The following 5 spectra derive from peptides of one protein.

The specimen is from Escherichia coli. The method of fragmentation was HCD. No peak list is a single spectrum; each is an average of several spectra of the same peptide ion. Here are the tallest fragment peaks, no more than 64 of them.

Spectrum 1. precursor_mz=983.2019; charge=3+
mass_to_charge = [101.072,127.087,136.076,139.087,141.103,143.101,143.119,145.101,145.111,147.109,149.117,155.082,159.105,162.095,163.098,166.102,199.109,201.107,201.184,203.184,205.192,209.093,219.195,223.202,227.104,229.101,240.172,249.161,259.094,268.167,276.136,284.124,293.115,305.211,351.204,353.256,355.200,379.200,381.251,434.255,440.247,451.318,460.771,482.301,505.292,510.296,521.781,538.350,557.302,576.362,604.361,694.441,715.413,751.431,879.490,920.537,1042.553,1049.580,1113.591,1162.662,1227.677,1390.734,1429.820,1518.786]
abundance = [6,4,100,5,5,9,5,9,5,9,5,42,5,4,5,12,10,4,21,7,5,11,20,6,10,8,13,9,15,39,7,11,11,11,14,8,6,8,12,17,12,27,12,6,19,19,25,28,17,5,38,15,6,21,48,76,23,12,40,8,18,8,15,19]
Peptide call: (+304.21)-EAVFQYALYEPGLLEPEGVSK(+304.21)
P(correct): 99%
Lower-ranked matches: nothing close
Labelled peaks: 451.318 is y1 | 538.350 is y2 | 694.441 is y4 | 920.537 is y6 | 460.771 is y6++ | 1049.580 is y7 | 1162.662 is y8 | 1429.820 is y11 | 715.413 is y11++ | 434.255 is b1 | 505.292 is b2 | 604.361 is b3 | 751.431 is b4 | 879.490 is b5 | 1042.553 is b6 | 1113.591 is b7 | 1518.786 is b10 | 576.362 is a3 | 127.087 is int. PG-CO | 155.082 is int. PG | 199.109 is int. EP-CO | 209.093 is int. EP-H2O | 227.104 is int. EP | 268.167 is int. PGL | 276.136 is int. FQ | 284.124 is int. EPG | 293.115 is int. YE | 381.251 is int. PGLL | 510.296 is int. PGLLE | 101.072 is imm Q | 136.076 is imm Y | 305.211 is whole tag

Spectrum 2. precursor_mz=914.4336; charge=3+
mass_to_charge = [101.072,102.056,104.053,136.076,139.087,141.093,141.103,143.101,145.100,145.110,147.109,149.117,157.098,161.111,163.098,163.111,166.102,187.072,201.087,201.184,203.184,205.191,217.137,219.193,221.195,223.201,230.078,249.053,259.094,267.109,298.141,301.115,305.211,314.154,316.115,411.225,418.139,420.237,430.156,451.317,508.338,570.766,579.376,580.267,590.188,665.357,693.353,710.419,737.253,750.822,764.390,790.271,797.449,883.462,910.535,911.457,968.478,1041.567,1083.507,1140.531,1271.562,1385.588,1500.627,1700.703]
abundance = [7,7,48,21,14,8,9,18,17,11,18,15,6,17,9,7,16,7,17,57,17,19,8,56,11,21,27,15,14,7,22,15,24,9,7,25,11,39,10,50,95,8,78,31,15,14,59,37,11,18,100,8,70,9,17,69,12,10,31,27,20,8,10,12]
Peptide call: (+304.21)-DC(+57.02)IAFGDGMNDAEMLSMAGK(+304.21)
P(correct): 99%
Lower-ranked matches: nothing close
Labelled peaks: 451.317 is y1 | 508.338 is y2 | 579.376 is y3 | 710.419 is y4 | 797.449 is y5 | 910.535 is y6 | 1041.567 is y7 | 420.237 is b1 | 580.267 is b2 | 693.353 is b3 | 764.390 is b4 | 911.457 is b5 | 968.478 is b6 | 1083.507 is b7 | 1140.531 is b8 | 1271.562 is b9 | 1385.588 is b10 | 1500.627 is b11 | 1700.703 is b13 | 665.357 is a3 | 883.462 is a5 | 187.072 is int. DA | 201.087 is int. AE | 230.078 is int. ND | 301.115 is int. NDA | 316.115 is int. DAE | 418.139 is int. DGMN | 430.156 is int. NDAE | 102.056 is imm E | 104.053 is imm M | 305.211 is whole tag

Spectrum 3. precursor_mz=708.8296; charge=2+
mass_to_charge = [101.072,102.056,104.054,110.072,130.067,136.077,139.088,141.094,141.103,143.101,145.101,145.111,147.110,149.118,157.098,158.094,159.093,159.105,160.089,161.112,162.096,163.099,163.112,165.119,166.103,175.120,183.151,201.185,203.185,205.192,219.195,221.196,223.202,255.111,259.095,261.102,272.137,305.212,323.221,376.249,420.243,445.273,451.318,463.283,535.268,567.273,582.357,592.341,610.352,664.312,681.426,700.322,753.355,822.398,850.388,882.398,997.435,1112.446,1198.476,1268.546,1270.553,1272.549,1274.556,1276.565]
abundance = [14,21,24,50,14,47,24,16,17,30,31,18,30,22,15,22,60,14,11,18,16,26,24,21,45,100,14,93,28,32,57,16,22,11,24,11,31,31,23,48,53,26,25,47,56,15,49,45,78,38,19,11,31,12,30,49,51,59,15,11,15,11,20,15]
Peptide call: (+304.21)-DDEWFMNR
P(correct): 99%
Lower-ranked matches: nothing close
Labelled peaks: 175.120 is y1 | 567.273 is y4 | 753.355 is y5 | 882.398 is y6 | 420.243 is b1 | 535.268 is b2 | 664.312 is b3 | 850.388 is b4 | 158.094 is y1-NH3 | 272.137 is y2-NH3 | 822.398 is a4 | 700.322 is p-NH3++ | 102.056 is imm E | 104.054 is imm M | 159.093 is imm W | 305.212 is whole tag

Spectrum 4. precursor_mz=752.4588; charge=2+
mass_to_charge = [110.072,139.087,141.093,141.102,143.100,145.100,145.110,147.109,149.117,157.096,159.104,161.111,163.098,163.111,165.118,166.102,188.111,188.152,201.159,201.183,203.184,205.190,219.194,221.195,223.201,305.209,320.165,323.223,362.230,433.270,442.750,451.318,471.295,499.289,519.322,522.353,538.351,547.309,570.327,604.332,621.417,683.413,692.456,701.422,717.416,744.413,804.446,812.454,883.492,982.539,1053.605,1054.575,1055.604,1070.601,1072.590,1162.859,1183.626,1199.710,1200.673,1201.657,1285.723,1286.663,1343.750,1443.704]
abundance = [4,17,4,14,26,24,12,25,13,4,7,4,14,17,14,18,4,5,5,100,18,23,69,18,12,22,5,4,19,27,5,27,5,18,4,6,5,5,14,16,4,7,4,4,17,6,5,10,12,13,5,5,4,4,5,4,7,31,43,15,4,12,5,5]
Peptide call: (+304.21)-GHALEAVAK(+304.21)
P(correct): 99%
Lower-ranked matches: nothing close
Labelled peaks: 451.318 is y1 | 522.353 is y2 | 621.417 is y3 | 692.456 is y4 | 362.230 is b1 | 499.289 is b2 | 570.327 is b3 | 683.413 is b4 | 812.454 is b5 | 883.492 is b6 | 982.539 is b7 | 1053.605 is b8 | 471.295 is a2 | 110.072 is imm H | 305.209 is whole tag

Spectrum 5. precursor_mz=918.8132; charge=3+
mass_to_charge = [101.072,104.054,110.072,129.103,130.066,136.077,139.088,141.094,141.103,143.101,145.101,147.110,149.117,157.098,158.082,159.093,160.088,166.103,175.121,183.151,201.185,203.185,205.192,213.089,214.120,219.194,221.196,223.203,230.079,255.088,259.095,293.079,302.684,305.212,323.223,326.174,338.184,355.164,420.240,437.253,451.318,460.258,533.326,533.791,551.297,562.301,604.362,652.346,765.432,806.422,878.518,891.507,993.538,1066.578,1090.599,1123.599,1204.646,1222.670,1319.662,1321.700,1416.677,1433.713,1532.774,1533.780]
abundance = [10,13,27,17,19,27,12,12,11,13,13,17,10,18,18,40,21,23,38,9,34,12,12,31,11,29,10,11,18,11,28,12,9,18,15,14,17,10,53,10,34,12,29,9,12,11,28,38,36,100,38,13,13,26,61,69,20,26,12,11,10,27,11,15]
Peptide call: (+304.21)-DIASDLFGVVNDNPDIITNVYR
P(correct): 99%
Lower-ranked matches: nothing close
Labelled peaks: 175.121 is y1 | 338.184 is y2 | 437.253 is y3 | 551.297 is y4 | 652.346 is y5 | 765.432 is y6 | 878.518 is y7 | 993.538 is y8 | 1090.599 is y9 | 1204.646 is y10 | 1319.662 is y11 | 1433.713 is y12 | 1532.774 is y13 | 420.240 is b1 | 533.326 is b2 | 604.362 is b3 | 806.422 is b5 | 1066.578 is b7 | 1123.599 is b8 | 1222.670 is b9 | 1416.677 is y12-NH3 | 1533.780 is b12-NH3 | 129.103 is int. GV-CO | 157.098 is int. GV | 213.089 is int. PD | 214.120 is int. VN | 230.079 is int. ND | 326.174 is int. PDI | 136.077 is imm Y | 305.212 is whole tag

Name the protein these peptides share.
Pyridoxal phosphate phosphatase YigL (yigL, P27848).

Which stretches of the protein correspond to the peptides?
DIASDLFGVVNDNPDIITNVYR (86-107), DDEWFMNR (108-115), EAVFQYALYEPGLLEPEGVSK (126-146), GHALEAVAK (192-200), DCIAFGDGMNDAEMLSMAGK (208-227).

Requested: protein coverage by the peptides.
They account for 80 of the protein's 266 residues (30%).